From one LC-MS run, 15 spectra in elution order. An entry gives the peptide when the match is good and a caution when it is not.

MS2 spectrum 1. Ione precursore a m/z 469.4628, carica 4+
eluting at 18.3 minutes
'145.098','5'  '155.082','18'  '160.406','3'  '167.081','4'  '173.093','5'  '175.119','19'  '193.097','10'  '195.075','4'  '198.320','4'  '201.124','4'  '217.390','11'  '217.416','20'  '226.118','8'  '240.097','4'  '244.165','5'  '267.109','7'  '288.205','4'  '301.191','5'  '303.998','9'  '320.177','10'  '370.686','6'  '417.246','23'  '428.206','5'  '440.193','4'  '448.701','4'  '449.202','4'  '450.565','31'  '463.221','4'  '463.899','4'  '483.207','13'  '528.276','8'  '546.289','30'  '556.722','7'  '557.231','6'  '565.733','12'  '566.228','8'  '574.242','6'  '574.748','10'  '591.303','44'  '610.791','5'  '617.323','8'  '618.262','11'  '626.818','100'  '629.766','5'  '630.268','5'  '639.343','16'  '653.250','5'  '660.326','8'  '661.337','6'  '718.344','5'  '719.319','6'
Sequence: EHSEREQSM(+15.99)QAELER - 99%
Molecular formula: C73H119N25O31S; Organism: Bos taurus; Stretches of unproven order: E1-H2, S3-Q7, S8-M9, L13-E14
Ions assigned:
y1+	175.12
b2+	267.11
y3+	417.25
b7++	448.70
b7++ isotope	449.20
b8-H2O++	483.21
y4-H2O+	528.28
y4+	546.29
b9-H2O++	556.72
b9++	565.73
y5+	617.32
b10++	629.77
b10++ isotope	630.27

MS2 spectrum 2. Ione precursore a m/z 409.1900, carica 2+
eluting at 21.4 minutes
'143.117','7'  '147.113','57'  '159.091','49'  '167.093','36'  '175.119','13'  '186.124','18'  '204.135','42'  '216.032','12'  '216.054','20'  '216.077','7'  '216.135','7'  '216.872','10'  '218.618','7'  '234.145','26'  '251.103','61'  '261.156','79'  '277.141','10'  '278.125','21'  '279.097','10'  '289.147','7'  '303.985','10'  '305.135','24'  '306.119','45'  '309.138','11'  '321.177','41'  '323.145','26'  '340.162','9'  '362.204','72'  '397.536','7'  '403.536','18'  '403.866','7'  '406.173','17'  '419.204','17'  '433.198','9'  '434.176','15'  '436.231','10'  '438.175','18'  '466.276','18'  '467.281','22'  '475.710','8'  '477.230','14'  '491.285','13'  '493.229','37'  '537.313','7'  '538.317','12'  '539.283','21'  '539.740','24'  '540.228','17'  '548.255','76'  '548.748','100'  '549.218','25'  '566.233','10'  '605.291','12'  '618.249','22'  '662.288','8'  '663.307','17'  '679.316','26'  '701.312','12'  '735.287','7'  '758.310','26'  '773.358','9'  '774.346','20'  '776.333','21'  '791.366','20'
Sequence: DYGYATK - 65%
Ions assigned:
y1+	147.11
a2+	251.10
b2+	279.10
y5+	539.28

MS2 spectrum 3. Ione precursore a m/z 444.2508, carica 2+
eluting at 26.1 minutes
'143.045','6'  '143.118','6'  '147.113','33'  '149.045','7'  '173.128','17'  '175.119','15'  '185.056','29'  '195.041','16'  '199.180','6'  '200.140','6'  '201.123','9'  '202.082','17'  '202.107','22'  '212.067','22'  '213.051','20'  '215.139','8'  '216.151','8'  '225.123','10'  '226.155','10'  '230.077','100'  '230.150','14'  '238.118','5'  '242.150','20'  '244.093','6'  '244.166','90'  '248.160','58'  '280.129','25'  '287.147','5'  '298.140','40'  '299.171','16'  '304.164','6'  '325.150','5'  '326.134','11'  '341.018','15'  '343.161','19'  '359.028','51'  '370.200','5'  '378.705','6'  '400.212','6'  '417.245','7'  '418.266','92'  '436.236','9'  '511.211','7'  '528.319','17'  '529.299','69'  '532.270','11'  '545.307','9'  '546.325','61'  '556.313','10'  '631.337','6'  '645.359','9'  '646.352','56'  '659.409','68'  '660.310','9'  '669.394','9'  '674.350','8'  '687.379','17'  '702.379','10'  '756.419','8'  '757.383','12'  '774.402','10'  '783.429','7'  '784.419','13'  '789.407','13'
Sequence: LQTQLER - 90%
Molecular formula: C37H66N12O13; Organism: Bos taurus; Stretches of unproven order: none
Ions assigned:
y1+	175.12
b2-NH3+	225.12
b2+	242.15
y2+	304.16
y6-H2O++	378.71
y3-NH3+	400.21
y3+	417.25
y4+	545.31
y5+	646.35
y6-NH3+	757.38
y6+	774.40
Probably co-isolated: VSAVEEVR [z=2] - y4+ 532.27, y5+ 631.34, y6+ 702.38, y7+ 789.41

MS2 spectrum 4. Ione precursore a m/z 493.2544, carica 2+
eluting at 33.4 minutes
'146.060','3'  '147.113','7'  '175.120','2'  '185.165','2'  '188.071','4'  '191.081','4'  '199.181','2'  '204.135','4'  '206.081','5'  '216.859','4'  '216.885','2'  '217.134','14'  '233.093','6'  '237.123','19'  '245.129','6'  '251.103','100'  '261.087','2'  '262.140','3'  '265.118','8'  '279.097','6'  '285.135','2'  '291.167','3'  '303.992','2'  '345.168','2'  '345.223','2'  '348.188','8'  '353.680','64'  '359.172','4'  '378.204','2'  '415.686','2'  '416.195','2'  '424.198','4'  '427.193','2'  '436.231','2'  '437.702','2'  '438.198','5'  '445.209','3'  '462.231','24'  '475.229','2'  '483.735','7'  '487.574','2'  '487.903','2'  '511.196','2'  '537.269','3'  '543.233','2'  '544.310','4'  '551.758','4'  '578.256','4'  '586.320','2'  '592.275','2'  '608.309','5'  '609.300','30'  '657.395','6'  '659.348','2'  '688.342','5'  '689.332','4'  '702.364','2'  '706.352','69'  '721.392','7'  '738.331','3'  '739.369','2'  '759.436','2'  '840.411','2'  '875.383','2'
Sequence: TYLAVGSM(+15.99)K - 90%
Molecular formula: C43H72N10O14S; Organism: Bos taurus; Stretches of unproven order: T1-Y2, G6-M8
Ions assigned:
y1+	147.11
a2+	237.12
b2+	265.12
b3+	378.20
y4+	438.20
y5+	537.27
y6-CH4SO+	544.31
y6+	608.31
y7-CH4SO+	657.40
y7+	721.39

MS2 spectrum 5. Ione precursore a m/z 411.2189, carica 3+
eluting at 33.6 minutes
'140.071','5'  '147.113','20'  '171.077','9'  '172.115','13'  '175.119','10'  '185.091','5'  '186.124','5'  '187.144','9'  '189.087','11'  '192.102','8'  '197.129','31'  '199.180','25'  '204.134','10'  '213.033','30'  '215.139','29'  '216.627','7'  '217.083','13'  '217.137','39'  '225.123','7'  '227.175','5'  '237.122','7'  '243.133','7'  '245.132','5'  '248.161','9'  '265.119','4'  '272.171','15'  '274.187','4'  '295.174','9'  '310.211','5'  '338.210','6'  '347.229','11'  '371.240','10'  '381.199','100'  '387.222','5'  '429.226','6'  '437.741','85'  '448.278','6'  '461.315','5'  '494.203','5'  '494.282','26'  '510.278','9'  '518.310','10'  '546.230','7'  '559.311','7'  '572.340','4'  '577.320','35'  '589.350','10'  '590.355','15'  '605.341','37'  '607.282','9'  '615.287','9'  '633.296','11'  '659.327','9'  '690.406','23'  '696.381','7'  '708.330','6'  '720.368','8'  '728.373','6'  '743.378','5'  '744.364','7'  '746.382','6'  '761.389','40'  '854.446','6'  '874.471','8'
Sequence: YTLGTSVTHPR - 90%
Molecular formula: C54H86N16O17; Organism: Bos taurus; Stretches of unproven order: Y1-T2, G4-T5, S6-V7, T8-H9
Ions assigned:
y1+	175.12
a2+	237.12
b2+	265.12
y2+	272.17
y4+	510.28
y6+	696.38
y8+	854.45

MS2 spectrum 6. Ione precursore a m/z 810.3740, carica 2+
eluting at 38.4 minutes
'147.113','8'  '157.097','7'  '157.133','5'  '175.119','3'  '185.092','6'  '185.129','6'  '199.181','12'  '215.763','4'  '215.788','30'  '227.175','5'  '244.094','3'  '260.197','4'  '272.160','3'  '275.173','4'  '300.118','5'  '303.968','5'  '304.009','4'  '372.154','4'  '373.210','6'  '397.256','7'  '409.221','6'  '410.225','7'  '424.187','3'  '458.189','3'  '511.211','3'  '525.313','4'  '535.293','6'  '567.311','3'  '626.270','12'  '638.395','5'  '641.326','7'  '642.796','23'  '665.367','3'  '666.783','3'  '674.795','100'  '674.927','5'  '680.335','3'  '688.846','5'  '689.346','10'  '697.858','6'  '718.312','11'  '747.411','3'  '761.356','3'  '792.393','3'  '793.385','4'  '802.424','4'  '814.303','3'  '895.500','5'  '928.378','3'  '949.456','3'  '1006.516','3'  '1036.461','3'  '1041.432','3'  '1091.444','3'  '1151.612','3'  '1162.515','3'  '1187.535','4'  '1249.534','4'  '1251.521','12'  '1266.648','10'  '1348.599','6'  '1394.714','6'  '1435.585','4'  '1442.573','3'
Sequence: ALSPPNDM(+15.99)ENPYGAK - 90%
Molecular formula: C69H106N18O25S; Organism: Bos taurus; Stretches of unproven order: A1-L2, P5-N10, P11-Y12, G13-A14
Ions assigned:
y1+	147.11
a2+	157.13
b2+	185.13
b3+	272.16
y3+	275.17
int. PPND	424.19
y5+	535.29
y11++	626.27
y12-CH4SO++	642.80
y12++	674.80
y13++	718.31
y7-NH3+	761.36
y11-CH4SO+	1187.54
y11+	1251.52
y12+	1348.60

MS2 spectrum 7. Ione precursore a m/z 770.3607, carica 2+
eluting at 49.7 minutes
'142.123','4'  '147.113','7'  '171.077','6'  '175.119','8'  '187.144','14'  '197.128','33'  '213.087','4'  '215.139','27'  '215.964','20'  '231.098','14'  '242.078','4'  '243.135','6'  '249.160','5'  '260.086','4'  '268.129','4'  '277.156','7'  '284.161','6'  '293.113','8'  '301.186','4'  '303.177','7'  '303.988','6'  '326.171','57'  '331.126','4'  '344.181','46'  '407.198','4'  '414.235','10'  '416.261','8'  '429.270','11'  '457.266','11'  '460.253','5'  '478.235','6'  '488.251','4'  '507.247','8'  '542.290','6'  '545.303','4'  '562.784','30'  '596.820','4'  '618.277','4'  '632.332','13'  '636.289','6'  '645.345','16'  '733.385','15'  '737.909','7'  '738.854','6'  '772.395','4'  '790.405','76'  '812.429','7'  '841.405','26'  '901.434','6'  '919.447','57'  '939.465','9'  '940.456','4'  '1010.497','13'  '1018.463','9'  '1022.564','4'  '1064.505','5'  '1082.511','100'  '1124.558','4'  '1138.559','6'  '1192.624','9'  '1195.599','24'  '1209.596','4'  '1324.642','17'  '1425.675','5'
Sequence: GSDAAQAAQYVAMEK - 90%
Molecular formula: C64H102N18O24S; Organism: Bos taurus; Stretches of unproven order: G1-D3, A8-V11, M13-E14
Ions assigned:
y1+	147.11
b3-H2O+	242.08
b3+	260.09
b4+	331.13
y3+	407.20
y4+	478.24
y8+	939.47
y9+	1010.50
y10+	1138.56
y11+	1209.60
Probably co-isolated: ITEIYEGTSEIQR [z=2] - y1+ 175.12, b2+ 215.14, y2+ 303.18, b3+ 344.18, y3+ 416.26, b4+ 457.27, y4+ 545.30, y6+ 733.39, y7+ 790.41, y8+ 919.45, y9+ 1082.51, y10+ 1195.60, y11+ 1324.64

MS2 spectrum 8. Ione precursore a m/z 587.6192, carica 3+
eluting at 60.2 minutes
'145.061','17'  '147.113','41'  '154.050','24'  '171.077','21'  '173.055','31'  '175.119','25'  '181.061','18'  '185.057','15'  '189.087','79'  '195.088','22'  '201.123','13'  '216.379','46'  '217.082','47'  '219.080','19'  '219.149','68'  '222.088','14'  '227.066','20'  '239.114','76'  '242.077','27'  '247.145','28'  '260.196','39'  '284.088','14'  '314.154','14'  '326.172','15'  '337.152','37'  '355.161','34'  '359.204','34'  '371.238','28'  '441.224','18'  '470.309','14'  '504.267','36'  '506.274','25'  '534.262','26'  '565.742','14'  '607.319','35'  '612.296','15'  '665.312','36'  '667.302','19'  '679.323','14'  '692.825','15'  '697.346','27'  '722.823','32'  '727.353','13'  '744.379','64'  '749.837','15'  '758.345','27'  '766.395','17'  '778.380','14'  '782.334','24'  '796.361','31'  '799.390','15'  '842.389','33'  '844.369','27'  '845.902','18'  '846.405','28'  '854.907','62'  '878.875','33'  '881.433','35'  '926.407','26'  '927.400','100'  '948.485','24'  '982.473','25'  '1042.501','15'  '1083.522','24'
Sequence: YGFGLM(+15.99)QPEHDVPVR - 90%
Molecular formula: C79H117N21O23S; Organism: Bos taurus; Stretches of unproven order: G2-F3, G4-L5, M6-Q7, P8-D11, P13-V14
Ions assigned:
y1+	175.12
y3+	371.24
y4+	470.31
y10++	612.30
b6-H2O+	667.30
y12++	697.35
y14++	799.39
y8+	948.49

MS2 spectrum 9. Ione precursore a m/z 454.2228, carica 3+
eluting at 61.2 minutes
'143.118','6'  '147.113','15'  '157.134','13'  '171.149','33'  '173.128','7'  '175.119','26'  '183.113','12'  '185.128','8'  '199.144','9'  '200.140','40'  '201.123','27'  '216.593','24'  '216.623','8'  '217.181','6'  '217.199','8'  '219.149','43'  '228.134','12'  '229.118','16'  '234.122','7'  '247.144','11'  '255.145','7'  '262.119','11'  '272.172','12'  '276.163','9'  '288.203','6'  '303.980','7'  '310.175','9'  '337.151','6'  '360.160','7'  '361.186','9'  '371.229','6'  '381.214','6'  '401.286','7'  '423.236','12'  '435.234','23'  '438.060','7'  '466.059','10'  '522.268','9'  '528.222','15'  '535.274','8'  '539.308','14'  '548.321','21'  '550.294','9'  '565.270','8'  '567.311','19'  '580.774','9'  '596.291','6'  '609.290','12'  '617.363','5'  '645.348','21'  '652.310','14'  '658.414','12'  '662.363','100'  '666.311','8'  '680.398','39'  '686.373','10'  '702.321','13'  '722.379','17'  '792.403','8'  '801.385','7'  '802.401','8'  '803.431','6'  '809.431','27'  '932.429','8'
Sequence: HFNEFFNLHR - 90%
Molecular formula: C64H85N19O15; Organism: Bos taurus; Stretches of unproven order: H1-E4, N7-H9
Ions assigned:
y1+	175.12
y4-NH3+	522.27
b4+	528.22
y4+	539.31
y5+	686.37
Probably co-isolated: VFNLYPR [z=2] - b2+ 247.14, y2+ 272.17, b3+ 361.19, y3+ 435.23, y4+ 548.32, y5+ 662.36, y6+ 809.43

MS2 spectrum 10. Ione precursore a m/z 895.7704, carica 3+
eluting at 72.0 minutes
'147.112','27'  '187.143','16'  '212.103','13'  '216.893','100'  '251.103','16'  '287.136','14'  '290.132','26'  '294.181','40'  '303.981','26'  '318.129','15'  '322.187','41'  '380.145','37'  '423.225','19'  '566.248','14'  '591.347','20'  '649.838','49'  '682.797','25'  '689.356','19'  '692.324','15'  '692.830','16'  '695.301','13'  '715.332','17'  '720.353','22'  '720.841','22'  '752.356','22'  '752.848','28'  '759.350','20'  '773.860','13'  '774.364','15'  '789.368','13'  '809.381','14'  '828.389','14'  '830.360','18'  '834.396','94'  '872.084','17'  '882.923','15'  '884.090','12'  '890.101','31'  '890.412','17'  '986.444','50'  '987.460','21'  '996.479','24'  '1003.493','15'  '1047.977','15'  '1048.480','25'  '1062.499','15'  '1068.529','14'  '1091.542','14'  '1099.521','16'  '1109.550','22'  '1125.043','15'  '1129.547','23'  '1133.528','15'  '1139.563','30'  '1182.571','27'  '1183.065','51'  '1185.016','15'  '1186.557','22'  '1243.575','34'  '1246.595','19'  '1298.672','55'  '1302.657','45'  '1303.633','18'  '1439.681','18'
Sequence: ALHDEESTIIHHYAFSENPTVFK - 99%
Molecular formula: C122H177N31O38; Organism: Bos taurus; Stretches of unproven order: S7-I9, S16-N18, P19-V21
Ions assigned:
y1+	147.11
y2+	294.18
int. EST	318.13
b3+	322.19
b5+	566.25
y5+	591.35
b12++	692.32
b12++ isotope	692.83
b6+	695.30
y12++	720.35
b13++	773.86
b13++ isotope	774.36
b14++	809.38
y21+++	834.40
y22+++	872.08
b15++	882.92
p-NH3+++	890.10
b9+	996.48
b18++	1047.98
b18++ isotope	1048.48
y9+	1068.53
b10-H2O+	1091.54
b10+	1109.55
y19++	1125.04
y10+	1139.56
y20++	1182.57
y20++ isotope	1183.07
b11+	1246.60
y11+	1302.66
y12+	1439.68
Probably co-isolated: ATGGPYGSLGVDYEFEK [z=2] - b4+ 287.14, y3+ 423.23, y5+ 715.33, y6+ 830.36, y8+ 986.44, y9+ 1099.52, y10+ 1186.56, y11+ 1243.58

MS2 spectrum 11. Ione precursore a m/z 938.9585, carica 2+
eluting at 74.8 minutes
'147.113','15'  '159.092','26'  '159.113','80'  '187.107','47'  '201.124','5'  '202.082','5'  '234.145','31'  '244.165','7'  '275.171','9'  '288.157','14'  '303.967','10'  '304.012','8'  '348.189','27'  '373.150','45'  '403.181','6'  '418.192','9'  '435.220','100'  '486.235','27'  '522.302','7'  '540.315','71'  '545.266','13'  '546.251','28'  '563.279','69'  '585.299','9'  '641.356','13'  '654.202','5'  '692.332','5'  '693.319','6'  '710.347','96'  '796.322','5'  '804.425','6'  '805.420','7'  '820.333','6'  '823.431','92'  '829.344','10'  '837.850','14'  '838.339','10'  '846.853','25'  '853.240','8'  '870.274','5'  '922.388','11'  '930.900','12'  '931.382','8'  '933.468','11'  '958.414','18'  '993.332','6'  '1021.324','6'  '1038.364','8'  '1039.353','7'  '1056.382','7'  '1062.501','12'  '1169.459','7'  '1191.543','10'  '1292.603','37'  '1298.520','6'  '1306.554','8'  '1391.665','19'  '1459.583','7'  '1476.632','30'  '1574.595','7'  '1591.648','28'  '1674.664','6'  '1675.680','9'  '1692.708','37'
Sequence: DAWLVTEEEYTPPAGAK - 90%
Molecular formula: C85H125N19O29; Organism: Bos taurus; Stretches of unproven order: D1-W3, P12-A14, G15-A16
Ions assigned:
y1+	147.11
imm W	159.09
y2-NH3+	201.12
y3+	275.17
b3+	373.15
b4+	486.24
y6+	540.32
b5+	585.30
y7+	641.36
y8+	804.43
y9+	933.47
y10+	1062.50
y11+	1191.54
y12+	1292.60
y13+	1391.67

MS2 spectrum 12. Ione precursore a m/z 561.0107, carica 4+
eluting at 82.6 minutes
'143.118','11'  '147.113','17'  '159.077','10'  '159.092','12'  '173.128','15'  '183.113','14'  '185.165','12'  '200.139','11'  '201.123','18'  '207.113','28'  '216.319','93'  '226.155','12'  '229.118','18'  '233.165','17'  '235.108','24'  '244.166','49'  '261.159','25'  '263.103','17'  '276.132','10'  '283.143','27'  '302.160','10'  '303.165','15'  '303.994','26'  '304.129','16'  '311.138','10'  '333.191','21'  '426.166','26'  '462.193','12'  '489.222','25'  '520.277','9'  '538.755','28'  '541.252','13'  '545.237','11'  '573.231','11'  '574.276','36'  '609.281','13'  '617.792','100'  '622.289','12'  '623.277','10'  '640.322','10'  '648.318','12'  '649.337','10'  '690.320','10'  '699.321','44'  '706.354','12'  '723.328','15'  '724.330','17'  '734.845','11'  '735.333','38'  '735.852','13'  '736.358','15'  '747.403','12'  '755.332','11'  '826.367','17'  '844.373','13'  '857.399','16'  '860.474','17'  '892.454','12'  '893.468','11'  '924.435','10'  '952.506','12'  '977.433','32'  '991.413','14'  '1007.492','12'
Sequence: YFDFLSAYSAVNQGHC(+57.02)HPK - 99%
Molecular formula: C102H141N27O29S; Organism: Bos taurus; Stretches of unproven order: Y1-F2, L5-S6, N12-Q13, G14-H15, C16-H17
Ions assigned:
y1+	147.11
int. SA	159.08
int. LS-CO	173.13
int. LS-H2O	183.11
int. LS	201.12
int. AY-CO	207.11
y2-H2O+	226.16
int. FL-CO	233.17
int. AY	235.11
y2+	244.17
int. FL	261.16
int. FD	263.10
a2+	283.14
b2+	311.14
b3+	426.17
y8++	489.22
y9++	538.76
y4+	541.25
a4+	545.24
b4+	573.23
y10++	574.28
y11-NH3++	609.28
y11++	617.79
y12-H2O++	690.32
y12++	699.32
y13++	734.85
y6+	735.33
b6-H2O+	755.33
b7-H2O+	826.37
b7+	844.37
y8+	977.43

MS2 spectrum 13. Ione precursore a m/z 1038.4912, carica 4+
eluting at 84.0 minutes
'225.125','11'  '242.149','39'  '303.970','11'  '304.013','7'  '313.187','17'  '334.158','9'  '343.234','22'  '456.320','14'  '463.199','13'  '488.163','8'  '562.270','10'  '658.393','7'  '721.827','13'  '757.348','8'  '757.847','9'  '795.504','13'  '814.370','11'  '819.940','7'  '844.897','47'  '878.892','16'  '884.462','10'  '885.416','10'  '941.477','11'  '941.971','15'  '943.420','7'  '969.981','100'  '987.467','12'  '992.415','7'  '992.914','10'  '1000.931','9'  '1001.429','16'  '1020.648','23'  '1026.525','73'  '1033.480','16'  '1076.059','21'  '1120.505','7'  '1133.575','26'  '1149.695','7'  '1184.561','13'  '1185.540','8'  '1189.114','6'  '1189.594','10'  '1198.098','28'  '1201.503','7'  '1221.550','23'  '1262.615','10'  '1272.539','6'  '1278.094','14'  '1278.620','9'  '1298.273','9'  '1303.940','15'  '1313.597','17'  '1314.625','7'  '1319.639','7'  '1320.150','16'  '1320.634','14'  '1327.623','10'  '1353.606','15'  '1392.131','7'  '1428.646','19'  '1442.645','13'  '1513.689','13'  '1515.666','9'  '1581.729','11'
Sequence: LQAYLEEHAEEEANEEDVLGDETEEEEPKPLELPVK - 99%
Molecular formula: C179H276N42O71; Stretches of unproven order: L1-Q2, Y4-E10, D21-E26, P28-K29, P30-E32, P34-K36
Ions assigned:
b2-NH3+	225.13
b2+	242.15
b3+	313.19
y3+	343.23
y4+	456.32
int. NEED	488.16
b12++	721.83
b13++	757.35
b13++ isotope	757.85
y7+	795.50
b14++	814.37
b15++	878.89
y16++	941.48
y16++ isotope	941.97
b16++	943.42
y17++	969.98
b17-NH3++	992.42
b17-NH3++ isotope	992.91
b17++	1000.93
b17++ isotope	1001.43
y9+	1020.65
y18++	1026.53
y19++	1076.06
y20++	1133.58
y10+	1149.70
b10+	1184.56
y21-NH3++	1189.59
y21++	1198.10
y22++	1262.62
y34+++	1303.94
b11+	1313.60
y23++	1319.64
y23++ isotope	1320.15
b12+	1442.65
b13+	1513.69
Probably co-isolated: FWEVISDEHGIDPTGTYHGDSDLQLER [z=3] - b2+ 334.16, b3+ 463.20, b4+ 562.27, y5+ 658.39, b12+ 1428.65

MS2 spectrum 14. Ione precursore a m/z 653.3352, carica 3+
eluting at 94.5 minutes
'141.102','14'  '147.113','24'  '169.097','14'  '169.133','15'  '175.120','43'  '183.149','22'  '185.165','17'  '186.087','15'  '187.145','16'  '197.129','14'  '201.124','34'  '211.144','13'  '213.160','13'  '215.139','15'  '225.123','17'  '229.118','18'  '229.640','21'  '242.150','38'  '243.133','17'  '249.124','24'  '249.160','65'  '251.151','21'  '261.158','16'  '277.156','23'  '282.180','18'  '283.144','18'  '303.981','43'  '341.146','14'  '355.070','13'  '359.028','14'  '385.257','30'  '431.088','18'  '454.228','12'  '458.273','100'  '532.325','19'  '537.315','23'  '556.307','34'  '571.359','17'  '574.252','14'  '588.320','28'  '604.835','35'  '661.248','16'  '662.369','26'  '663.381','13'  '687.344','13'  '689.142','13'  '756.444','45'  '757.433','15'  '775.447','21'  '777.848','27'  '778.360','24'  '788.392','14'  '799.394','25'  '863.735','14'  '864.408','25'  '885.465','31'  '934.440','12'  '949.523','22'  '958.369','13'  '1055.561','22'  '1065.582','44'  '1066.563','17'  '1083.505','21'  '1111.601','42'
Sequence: AMIEEIGSELEGQIPVSR - 90%
Molecular formula: C83H140N22O30S; Organism: Bos taurus; Stretches of unproven order: A1-E5, G7-L10, G12-Q13, P15-S17
Ions assigned:
y1+	175.12
y4++	229.64
y4+	458.27
y5+	571.36
b5+	574.25
b6+	687.34
y7+	756.44
y8+	885.47

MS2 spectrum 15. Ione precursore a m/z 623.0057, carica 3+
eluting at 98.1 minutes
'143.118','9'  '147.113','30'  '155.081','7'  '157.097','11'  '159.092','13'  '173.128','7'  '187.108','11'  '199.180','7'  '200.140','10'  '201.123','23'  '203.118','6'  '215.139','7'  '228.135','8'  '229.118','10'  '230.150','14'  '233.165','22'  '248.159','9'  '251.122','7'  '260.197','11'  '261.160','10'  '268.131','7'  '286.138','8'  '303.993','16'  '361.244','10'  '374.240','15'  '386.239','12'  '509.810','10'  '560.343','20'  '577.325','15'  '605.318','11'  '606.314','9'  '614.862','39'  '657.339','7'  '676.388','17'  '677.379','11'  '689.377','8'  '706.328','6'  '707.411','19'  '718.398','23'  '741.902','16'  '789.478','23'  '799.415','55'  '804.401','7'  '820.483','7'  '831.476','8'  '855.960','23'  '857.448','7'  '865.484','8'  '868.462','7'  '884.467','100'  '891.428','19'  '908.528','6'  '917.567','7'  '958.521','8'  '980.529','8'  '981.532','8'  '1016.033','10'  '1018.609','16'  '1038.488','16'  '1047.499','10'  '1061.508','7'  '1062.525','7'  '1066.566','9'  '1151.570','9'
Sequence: VGIDEVRDYLFSVNIK - 99%
Molecular formula: C85H135N21O26; Organism: Bos taurus; Stretches of unproven order: V6-Y9, S12-V13
Ions assigned:
y1+	147.11
b2+	157.10
y2+	260.20
int. GID	286.14
y3+	374.24
y5+	560.34
y11++	677.38
y6+	707.41
y12++	741.90
y13++	799.42
b14++	804.40
y7+	820.48
y14++	855.96
y15++	884.47
b9+	1047.50

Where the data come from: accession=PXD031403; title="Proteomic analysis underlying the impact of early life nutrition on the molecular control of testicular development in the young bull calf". Sample species: Bos taurus. Conditions of this sample: material: testes parenchyma. Protease: trypsin. Data were collected with HCD fragmentation on Q Exactive.